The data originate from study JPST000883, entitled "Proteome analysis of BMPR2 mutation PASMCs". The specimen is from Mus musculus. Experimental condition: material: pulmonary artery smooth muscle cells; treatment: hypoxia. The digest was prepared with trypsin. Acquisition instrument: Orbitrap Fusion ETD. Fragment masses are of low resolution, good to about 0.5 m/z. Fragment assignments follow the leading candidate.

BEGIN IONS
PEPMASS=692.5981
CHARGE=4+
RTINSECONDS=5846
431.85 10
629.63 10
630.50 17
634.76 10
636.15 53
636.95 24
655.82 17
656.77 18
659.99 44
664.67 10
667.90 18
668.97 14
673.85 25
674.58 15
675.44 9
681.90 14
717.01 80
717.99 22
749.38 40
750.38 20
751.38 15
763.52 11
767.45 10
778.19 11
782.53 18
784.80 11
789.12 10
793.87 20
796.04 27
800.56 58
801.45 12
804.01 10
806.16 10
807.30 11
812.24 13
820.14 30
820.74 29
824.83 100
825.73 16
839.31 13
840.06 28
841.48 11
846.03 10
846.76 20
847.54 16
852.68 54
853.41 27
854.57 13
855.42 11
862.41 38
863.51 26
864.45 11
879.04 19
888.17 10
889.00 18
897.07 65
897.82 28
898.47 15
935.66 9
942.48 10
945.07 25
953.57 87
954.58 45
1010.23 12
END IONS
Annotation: 717.01 -> y12(2+) | 782.53 -> y13(2+) +M | 839.31 -> y14(2+) +N | 897.07 -> y15(2+) +D | 953.57 -> y16(2+) +L | 1010.23 -> y17(2+) +I | 852.68 -> y21(3+) | 749.38 -> b6 | 862.41 -> b7 +I | 636.15 -> b5 or y16(3+) | 750.38 -> b6 iso1 | 863.51 -> b7 iso1
Assignment: VIFFELILDNMGEEVQGQEDWKK [strong, 90%]
Modified residues: none
Calculated mass: 2766.3575 Da
Intensity explained: 33%
Bond coverage: 7 of 22
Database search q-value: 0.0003
Protein: Transmembrane emp24 domain-containing protein 5 (Tmed5, Q9CXE7)
Taxon: Mus musculus